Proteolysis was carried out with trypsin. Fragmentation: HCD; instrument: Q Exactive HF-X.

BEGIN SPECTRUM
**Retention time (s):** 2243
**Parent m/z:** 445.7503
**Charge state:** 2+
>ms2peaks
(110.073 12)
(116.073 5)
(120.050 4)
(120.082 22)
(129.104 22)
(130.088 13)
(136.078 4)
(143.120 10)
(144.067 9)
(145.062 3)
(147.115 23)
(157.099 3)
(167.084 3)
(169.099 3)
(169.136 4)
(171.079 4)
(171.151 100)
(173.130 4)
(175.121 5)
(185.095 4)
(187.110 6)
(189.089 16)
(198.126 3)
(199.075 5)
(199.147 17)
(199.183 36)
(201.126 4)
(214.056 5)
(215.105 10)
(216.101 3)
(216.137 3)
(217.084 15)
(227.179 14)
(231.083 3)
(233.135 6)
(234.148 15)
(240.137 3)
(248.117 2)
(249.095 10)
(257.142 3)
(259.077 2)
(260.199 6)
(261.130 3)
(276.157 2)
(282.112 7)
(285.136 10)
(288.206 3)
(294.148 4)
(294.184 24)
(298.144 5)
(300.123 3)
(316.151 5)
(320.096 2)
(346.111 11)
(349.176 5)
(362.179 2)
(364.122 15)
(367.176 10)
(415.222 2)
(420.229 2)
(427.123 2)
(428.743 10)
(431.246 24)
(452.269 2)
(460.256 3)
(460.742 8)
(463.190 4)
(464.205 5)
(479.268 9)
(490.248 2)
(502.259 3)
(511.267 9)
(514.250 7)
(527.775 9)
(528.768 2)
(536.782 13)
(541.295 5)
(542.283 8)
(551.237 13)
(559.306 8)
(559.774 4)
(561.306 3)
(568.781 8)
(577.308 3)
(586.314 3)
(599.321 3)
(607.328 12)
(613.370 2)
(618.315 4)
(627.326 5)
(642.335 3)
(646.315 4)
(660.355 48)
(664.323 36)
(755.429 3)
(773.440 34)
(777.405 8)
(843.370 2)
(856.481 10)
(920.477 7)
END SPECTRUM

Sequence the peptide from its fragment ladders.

The neutral mass calculated from the precursor m/z 445.7503 and charge 2+ is 889.486 Da.

Here is the y series, read from the C-terminus and starting from water plus a proton (19.018):
y1 147.115: +128.097 = K
y2 234.148: +87.033 = S
y3 349.176: +115.028 = D
y4 464.205: +115.029 = D
y5 551.237: +87.032 = S
y6 664.323: +113.086 = L/I
y7 777.405: +113.082 = L/I
Between the last y ion and the whole peptide (MH+): 113.09 = L/I

The matched sequence, LLLSDDSK, has a theoretical mass of 889.476 Da. The mass differences alone cannot distinguish L from I.

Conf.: confident
Annotated peaks: y1-H2O = 129.104 | y1-NH3 = 130.088 | y1 = 147.115 | a2 = 199.183 | y2-H2O = 216.137 | b2 = 227.179 | y2 = 234.148 | y3 = 349.176 | y4 = 464.205 | y5 = 551.237 | y6-H2O = 646.315 | y6 = 664.323 | y7 = 777.405